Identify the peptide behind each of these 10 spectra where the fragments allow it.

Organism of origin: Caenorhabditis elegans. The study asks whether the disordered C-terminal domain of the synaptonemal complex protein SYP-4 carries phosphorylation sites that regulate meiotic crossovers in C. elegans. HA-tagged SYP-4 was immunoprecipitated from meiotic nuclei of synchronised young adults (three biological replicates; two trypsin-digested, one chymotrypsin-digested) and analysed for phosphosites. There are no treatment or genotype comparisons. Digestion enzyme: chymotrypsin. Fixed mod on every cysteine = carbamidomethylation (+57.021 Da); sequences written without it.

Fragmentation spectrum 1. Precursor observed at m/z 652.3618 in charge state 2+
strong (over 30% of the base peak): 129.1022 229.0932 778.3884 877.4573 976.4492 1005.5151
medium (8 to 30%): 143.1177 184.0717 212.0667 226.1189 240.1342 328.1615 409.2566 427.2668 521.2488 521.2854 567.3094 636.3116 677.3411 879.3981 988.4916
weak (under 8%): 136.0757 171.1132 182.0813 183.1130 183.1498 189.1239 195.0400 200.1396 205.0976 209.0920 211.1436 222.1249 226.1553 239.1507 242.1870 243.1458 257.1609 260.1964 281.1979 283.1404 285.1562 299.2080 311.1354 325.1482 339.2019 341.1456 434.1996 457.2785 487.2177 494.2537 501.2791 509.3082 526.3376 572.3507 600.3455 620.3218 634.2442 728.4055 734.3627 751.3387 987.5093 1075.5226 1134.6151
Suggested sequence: GLKQVTGVSRVC (confidence 0.99)
Formula: C54H98N18O17S
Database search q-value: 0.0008
Source protein: Nascent polypeptide-associated complex subunit alpha (icd-2, Q86S66)
Organism: Caenorhabditis elegans
Cleavage: one end was not made by the enzyme
Stretches of unproven order: G1-L2, S9-C12
Ions assigned: 521.2488 y4, 620.3218 y5, 677.3411 y6, 778.3884 y7, 877.4573 y8, 1005.5151 y9, 567.3094 y10++, 171.1132 b2, 299.2080 b3, 427.2668 b4, 526.3376 b5, 987.5093 y9-H2O, 988.4916 y9-NH3, 494.2537 y9-H2O++, 281.1979 b3-H2O, 409.2566 b4-H2O, 509.3082 b5-NH3, 143.1177 a2, 242.1870 internal LK, 257.1609 internal KQ, 457.2785 internal KQVT

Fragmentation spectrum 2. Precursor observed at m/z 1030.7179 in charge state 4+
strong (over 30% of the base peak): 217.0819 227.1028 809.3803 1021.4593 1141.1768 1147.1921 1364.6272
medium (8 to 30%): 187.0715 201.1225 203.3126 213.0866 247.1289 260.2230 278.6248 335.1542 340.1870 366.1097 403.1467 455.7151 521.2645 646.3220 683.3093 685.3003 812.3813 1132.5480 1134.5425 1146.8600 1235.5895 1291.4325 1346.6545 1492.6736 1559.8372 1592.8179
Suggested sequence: DSSSRLYPDLTEQISNARTEKTSEQQDENDFTDADL via the M+1 peak (confidence 0.70) / DSSSRLYPDLTEQISNARTEKTSEQQDEN(+0.98)DFTDADL (confidence 0.10)
The 1 Da shift has two readings: isotope or deamidation.
Ions assigned (first sequence): 247.1289 y2, 646.3220 b6, 809.3803 b7, 1021.4593 b9, 1134.5425 b10, 1235.5895 b11, 1364.6272 b12, 1492.6736 b13, 1132.5480 b20++, 1146.8600 b30+++, 1346.6545 b24-NH3++, 187.0715 internal DA, 201.1225 internal IS, 213.0866 internal PD, 217.0819 internal SE, 403.1467 internal TDAD, 1147.1921 b30+++ M+1

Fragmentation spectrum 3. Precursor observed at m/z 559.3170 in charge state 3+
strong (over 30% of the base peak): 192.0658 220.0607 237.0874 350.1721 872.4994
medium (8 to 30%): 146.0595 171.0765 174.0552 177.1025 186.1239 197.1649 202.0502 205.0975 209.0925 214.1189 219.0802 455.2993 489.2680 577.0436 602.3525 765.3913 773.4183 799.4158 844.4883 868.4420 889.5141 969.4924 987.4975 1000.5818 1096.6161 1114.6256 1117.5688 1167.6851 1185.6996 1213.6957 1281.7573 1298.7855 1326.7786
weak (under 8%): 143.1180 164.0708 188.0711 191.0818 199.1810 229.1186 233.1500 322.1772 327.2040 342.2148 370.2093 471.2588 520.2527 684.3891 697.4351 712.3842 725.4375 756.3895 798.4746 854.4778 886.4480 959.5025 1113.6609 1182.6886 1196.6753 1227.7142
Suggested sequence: KTGTTIGNVKNVIIW(+31.99) (confidence 0.90)
Formula: C75H126N20O23
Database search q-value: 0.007
Source protein: Malate dehydrogenase, cytoplasmic (mdh-1, Q9UAV5)
Organism: Caenorhabditis elegans
Stretches of unproven order: K1-T5, G7-N8, V9-K10
Ions assigned: 237.0874 y1, 350.1721 y2, 489.2680 b5, 602.3525 b6, 773.4183 b8, 1000.5818 b10, 1114.6256 b11, 1213.6957 b12, 1326.7786 b13, 370.2093 b4-H2O, 471.2588 b5-H2O, 756.3895 b8-NH3, 854.4778 b9-H2O, 1096.6161 b11-H2O, 1196.6753 b12-NH3, 1185.6996 a12, 1298.7855 a13, 327.2040 internal NVI, 342.2148 internal NVK, 455.2993 internal KNVI

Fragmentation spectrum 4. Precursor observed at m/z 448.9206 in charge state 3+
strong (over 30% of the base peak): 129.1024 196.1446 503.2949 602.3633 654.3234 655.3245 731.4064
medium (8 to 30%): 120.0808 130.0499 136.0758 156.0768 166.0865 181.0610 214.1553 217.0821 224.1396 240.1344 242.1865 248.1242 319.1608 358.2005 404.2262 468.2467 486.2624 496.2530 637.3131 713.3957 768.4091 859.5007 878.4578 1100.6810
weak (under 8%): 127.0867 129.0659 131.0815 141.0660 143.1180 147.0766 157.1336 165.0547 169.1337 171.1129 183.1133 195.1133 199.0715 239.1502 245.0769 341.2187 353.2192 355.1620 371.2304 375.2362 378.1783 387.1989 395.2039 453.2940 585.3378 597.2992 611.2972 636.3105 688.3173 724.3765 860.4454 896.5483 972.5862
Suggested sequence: DEKLKEVVRTQ (confidence 0.99)
Formula: C57H101N17O20
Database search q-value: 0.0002
Source protein: MICOS complex subunit MIC60-2 (immt-2, Q9XXN2)
Organism: Caenorhabditis elegans
Cleavage: one end was not made by the enzyme
Stretches of unproven order: D1-E2
Ions assigned: 147.0766 y1, 248.1242 y2, 404.2262 y3, 503.2949 y4, 602.3633 y5, 731.4064 y6, 859.5007 y7, 972.5862 y8, 1100.6810 y9, 245.0769 b2, 129.0659 y1-H2O, 130.0499 y1-NH3, 387.1989 y3-NH3, 585.3378 y5-NH3, 713.3957 y6-H2O, 355.1620 b3-H2O, 468.2467 b4-H2O, 217.0821 a2, 353.2192 internal EKL-H2O, 371.2304 internal EKL

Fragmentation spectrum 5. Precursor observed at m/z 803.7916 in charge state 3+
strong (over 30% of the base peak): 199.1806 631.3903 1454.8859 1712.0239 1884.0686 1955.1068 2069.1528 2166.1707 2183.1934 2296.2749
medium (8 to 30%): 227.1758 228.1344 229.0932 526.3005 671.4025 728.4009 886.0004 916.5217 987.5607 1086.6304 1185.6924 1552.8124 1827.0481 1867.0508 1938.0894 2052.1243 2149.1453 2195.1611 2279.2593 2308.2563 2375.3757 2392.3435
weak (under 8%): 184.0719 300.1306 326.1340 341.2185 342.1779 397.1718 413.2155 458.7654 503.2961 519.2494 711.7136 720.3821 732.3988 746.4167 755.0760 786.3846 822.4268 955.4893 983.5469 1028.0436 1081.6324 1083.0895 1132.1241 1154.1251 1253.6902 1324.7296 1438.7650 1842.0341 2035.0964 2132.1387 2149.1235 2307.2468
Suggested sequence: ILNNAGDKEIRVVAIGDKSRAGL (confidence 0.99)
Formula: C103H181N33O33
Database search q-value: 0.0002
Source protein: F-ATPase gamma subunit (CELE_Y69A2AR.18, Q95XJ0)
Organism: Caenorhabditis elegans
Cleavage: one end was not made by the enzyme
Stretches of unproven order: K8-E9, I15-G16, S19-L23
Ions assigned: 503.2961 y5, 631.3903 y6, 746.4167 y7, 916.5217 y9, 458.7654 y9++, 987.5607 y10, 1086.6304 y11, 1185.6924 y12, 671.4025 y13++, 1454.8859 y14, 1712.0239 y16, 1827.0481 y17, 1884.0686 y18, 1955.1068 y19, 2069.1528 y20, 2183.1934 y21, 2296.2749 y22, 227.1758 b2, 341.2185 b3, 526.3005 b5, 955.4893 b9, 728.4009 y7-H2O, 1867.0508 y18-NH3, 1938.0894 y19-NH3, 2052.1243 y20-NH3, 2166.1707 y21-NH3, 1083.0895 y21-H2O++, 2279.2593 y22-NH3, 199.1806 a2, 228.1344 internal LN, 229.0932 internal NN, 300.1306 internal NNA, 342.1779 internal LNN, 413.2155 internal LNNA

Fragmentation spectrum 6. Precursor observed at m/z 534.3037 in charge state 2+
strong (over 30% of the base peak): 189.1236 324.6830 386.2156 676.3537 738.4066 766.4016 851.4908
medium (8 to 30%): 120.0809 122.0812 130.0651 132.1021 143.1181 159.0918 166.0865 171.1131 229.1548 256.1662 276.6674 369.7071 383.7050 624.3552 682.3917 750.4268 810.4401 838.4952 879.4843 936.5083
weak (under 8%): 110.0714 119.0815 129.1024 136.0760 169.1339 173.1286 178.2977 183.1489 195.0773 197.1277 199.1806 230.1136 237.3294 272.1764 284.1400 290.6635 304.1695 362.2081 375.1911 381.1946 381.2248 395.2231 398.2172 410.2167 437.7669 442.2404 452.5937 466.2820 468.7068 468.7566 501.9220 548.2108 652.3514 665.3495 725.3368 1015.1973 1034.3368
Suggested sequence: TQRPPWIGL (confidence 0.99)
Formula: C50H78N14O12
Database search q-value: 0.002
Source protein: Complex I-B14.7 (nduf-11, Q17512)
Organism: Caenorhabditis elegans
Cleavage: one end was not made by the enzyme
Stretches of unproven order: T1-Q2
Ions assigned: 132.1021 y1, 189.1236 y2, 682.3917 y6, 838.4952 y7, 230.1136 b2, 386.2156 b3, 290.6635 b5++, 766.4016 b6, 383.7050 b6++, 879.4843 b7, 936.5083 b8, 468.7566 b8++, 171.1131 y2-H2O, 375.1911 b6-NH3++, 738.4066 a6, 851.4908 a7, 381.1946 internal PPW, 159.0918 Imm-W

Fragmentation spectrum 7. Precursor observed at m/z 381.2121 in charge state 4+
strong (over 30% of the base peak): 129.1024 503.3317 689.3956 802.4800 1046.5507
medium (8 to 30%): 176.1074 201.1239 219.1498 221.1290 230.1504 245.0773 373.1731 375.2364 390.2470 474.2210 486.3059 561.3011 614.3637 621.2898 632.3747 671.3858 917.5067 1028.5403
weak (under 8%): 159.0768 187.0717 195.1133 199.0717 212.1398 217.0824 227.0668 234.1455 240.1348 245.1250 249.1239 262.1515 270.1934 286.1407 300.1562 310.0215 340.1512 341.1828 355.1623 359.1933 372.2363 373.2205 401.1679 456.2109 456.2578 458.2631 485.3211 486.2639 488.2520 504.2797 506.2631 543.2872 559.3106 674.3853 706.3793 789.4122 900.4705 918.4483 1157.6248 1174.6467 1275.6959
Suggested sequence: VFTKEDLGEIRSK (confidence 0.99)
Formula: C67H112N18O22
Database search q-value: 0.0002
Source protein: Large ribosomal subunit protein uL10 (rplp-0, Q93572)
Organism: Caenorhabditis elegans
Cleavage: one end was not made by the enzyme
Stretches of unproven order: V1-F2, S12-K13
Ions assigned: 234.1455 y2, 390.2470 y3, 503.3317 y4, 632.3747 y5, 689.3956 y6, 802.4800 y7, 917.5067 y8, 1046.5507 y9, 1174.6467 y10, 1275.6959 y11, 129.1024 y1-H2O, 372.2363 y3-H2O, 373.2205 y3-NH3, 485.3211 y4-H2O, 486.3059 y4-NH3, 614.3637 y5-H2O, 671.3858 y6-H2O, 1028.5403 y9-H2O, 1157.6248 y10-NH3, 219.1498 a2, 159.0768 internal GE-CO, 187.0717 internal GE, 212.1398 internal TK-H2O, 217.0824 internal ED-CO, 221.1290 internal FT-CO, 227.0668 internal ED-H2O, 230.1504 internal TK, 245.0773 internal ED, 249.1239 internal FT, 270.1934 internal IR, 286.1407 internal DLG, 300.1562 internal LGE, 341.1828 internal TKE-H2O, 355.1623 internal KED-H2O, 359.1933 internal TKE, 373.1731 internal KED, 456.2578 internal GEIR, 474.2210 internal TKED, 506.2631 internal FTKE

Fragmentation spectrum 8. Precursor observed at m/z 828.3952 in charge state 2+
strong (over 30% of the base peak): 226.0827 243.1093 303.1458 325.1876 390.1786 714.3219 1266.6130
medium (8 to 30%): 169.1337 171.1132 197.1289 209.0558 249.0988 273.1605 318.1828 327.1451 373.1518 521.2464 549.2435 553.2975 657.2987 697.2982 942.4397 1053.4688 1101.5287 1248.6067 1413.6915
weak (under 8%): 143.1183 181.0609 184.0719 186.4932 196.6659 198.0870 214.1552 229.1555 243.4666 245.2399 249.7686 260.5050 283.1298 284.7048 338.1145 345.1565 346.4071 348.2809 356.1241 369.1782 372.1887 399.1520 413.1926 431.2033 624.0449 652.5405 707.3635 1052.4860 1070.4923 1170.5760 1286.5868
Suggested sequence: NQFPVQIDGPEQHF (confidence 0.99)
Formula: C75H106N20O23
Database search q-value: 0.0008
Source protein: Ig-like domain-containing protein (zig-11, Q9BPN5)
Organism: Caenorhabditis elegans
Cleavage: one end was not made by the enzyme
Stretches of unproven order: N1-Q2, P4-V5, I7-D8, P10-E11, H13-F14
Ions assigned: 303.1458 y2, 431.2033 y3, 657.2987 y5, 714.3219 y6, 942.4397 y8, 1070.4923 y9, 1266.6130 y11, 1413.6915 y12, 243.1093 b2, 390.1786 b3, 413.1926 y3-H2O, 697.2982 y6-NH3, 1052.4860 y9-H2O, 1053.4688 y9-NH3, 1248.6067 y11-H2O, 226.0827 b2-NH3, 373.1518 b3-NH3, 169.1337 internal PV-CO, 197.1289 internal PV, 325.1876 internal PVQ, 399.1520 internal DGPE, 553.2975 internal PVQID

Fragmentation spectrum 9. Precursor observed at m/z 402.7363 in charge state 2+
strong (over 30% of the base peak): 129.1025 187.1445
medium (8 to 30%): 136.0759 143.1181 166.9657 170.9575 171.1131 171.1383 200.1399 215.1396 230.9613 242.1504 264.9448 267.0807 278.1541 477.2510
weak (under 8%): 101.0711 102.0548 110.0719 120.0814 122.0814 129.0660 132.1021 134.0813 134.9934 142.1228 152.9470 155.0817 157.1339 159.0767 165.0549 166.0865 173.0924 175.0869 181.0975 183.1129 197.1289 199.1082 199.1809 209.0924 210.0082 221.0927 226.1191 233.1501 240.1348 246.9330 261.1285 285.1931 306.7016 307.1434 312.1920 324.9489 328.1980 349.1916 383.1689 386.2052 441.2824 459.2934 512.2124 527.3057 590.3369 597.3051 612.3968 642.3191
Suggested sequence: TLLGAAKM (confidence 0.65)
Ions assigned: 278.1541 y2, 349.1916 y3, 477.2510 y5, 590.3369 y6, 215.1396 b2, 261.1285 y2-NH3, 197.1289 b2-H2O, 187.1445 a2, 242.1504 internal LGA, 328.1980 internal GAAK

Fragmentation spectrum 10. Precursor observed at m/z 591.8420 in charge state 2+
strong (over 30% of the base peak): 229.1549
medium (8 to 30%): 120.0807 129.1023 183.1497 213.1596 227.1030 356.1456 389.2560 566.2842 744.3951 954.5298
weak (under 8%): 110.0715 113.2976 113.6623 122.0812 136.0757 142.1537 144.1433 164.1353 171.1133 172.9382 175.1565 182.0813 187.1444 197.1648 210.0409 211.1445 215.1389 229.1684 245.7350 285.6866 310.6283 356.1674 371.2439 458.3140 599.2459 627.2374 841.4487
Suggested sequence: KFLPEEPLPL (confidence 0.90)
Formula: C58H91N11O15
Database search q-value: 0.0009
Source protein: MICOS complex subunit MIC27 (moma-1, Q21154)
Organism: Caenorhabditis elegans
Cleavage: one end was not made by the enzyme
Stretches of unproven order: K1-L3, P4-E6, P9-L10
Ions assigned: 229.1549 y2, 389.2560 b3, 744.3951 b6, 841.4487 b7, 954.5298 b8, 211.1445 y2-H2O, 371.2439 b3-H2O, 227.1030 internal PE, 356.1456 internal PEE, 566.2842 internal PEEPL, 120.0807 Imm-F